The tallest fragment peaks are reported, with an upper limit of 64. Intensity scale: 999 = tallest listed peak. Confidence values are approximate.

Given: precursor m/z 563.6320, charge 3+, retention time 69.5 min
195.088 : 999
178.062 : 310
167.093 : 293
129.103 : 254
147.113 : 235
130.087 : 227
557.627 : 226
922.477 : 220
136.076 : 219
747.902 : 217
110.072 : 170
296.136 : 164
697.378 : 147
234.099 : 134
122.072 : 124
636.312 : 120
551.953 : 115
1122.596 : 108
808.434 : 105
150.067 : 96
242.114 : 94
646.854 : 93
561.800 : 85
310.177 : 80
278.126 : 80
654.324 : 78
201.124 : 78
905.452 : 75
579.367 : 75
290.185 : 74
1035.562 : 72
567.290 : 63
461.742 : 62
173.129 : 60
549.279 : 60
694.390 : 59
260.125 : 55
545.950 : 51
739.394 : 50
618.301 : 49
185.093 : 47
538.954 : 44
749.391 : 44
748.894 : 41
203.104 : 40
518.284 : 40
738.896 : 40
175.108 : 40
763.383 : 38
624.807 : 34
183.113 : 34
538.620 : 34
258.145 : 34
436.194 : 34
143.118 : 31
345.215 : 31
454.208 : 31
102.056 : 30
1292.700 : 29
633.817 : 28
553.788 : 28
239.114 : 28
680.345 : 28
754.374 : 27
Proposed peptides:
1) GHTTGLSLNNDRLYK (0.99)
Mods: none
Elemental formula: C72H117N23O24
Cleavages seen: 13 of 14
Species: Homo sapiens
Observed mass: 1687.874 Da
Stretches of unproven order: G1-H2
Assigned peaks:
b2: 195.09
a2: 167.09
y1-H2O: 129.10
y1: 147.11
y1-NH3: 130.09
precursor-H2O+++: 557.63
y7: 922.48
immonium Y: 136.08
y13++: 747.90
immonium H: 110.07
b3: 296.14
y12++: 697.38
b7-H2O: 636.31
y9: 1122.60
y6: 808.43
internal TTG-H2O: 242.11
y11++: 646.85
y9++: 561.80
y2: 310.18
b3-H2O: 278.13
b7: 654.32
internal LS: 201.12
y7-NH3: 905.45
y4: 579.37
y4++: 290.19
y8: 1035.56
b6: 567.29
y7++: 461.74
internal LS-CO: 173.13
b6-H2O: 549.28
y5: 694.39
internal TTG: 260.13
y13-NH3++: 739.39
internal TT-H2O: 185.09
b8-H2O: 749.39
internal TT: 203.10
y8++: 518.28
y13-H2O++: 738.90
internal TT-CO: 175.11
b14-NH3++: 763.38
b12-H2O++: 624.81
internal LS-H2O: 183.11
internal GLS: 258.15
b5-H2O: 436.19
b5: 454.21
y11: 1292.70
b12++: 633.82
internal HT: 239.11

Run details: The sample comes from Homo sapiens. The sample: method: Q Exactive, LC-MS/MS. Protein cleavage by trypsin. Fragment ions were generated by HCD.